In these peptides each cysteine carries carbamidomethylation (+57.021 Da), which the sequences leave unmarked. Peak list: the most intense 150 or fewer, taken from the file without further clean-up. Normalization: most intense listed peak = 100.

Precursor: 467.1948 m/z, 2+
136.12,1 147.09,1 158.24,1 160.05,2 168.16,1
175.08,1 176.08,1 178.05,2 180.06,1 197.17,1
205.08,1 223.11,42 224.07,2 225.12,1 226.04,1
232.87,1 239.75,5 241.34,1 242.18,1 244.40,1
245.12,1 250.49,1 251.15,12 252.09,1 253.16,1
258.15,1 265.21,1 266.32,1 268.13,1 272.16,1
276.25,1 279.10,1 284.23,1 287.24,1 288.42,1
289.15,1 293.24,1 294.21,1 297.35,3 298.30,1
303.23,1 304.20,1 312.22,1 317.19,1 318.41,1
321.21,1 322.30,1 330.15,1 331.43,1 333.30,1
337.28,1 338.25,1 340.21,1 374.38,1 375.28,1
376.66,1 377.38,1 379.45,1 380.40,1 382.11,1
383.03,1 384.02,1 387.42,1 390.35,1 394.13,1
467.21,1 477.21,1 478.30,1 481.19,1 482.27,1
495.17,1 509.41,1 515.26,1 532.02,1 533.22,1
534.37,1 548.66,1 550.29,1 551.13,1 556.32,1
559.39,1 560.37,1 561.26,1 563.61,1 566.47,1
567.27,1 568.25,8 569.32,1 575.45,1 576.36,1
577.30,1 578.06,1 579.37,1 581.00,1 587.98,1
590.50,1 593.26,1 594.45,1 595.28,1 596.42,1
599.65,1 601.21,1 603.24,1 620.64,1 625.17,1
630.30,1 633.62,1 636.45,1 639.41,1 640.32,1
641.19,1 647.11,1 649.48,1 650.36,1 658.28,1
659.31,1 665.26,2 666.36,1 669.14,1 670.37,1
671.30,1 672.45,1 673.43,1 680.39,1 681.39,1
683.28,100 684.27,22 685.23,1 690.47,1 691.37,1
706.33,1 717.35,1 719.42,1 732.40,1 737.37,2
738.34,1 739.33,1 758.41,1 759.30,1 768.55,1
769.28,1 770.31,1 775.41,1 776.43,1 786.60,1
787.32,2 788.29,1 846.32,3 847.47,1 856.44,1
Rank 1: SYDEYEK (very strong, 99%)
Modifications: none
Monoisotopic mass: 932.3763 Da
Mass error: -1.4 ppm
Matched intensity: 69%
Bond coverage: 3 of 6
Measured neutral mass: 932.375 Da
Order not fixed by the main ion series: E4-K7
Labelled peaks:
| m/z | ion |
|---|---|
| 568.25 | y4 |
| 683.28 | y5 +D |
| 846.32 | y6 +Y |
| 251.15 | b2 +SY |
| 223.11 | a2 |
| 569.32 | y4 iso1 |
| 684.27 | y5 iso1 |
| 847.47 | y6 iso1 |

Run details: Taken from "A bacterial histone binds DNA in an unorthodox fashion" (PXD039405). Sample details: organism: Bdellovibrio bacteriovorus; material: cells; extract: sucrose gradient top fraction (soluble cytosolic proteins); method: LTQ Orbitrap Velos, CID, 120 min stepped gradient. The digesting enzyme was trypsin. Fragmentation: CID. Fragments were measured at unit resolution, so match them within 0.5 m/z.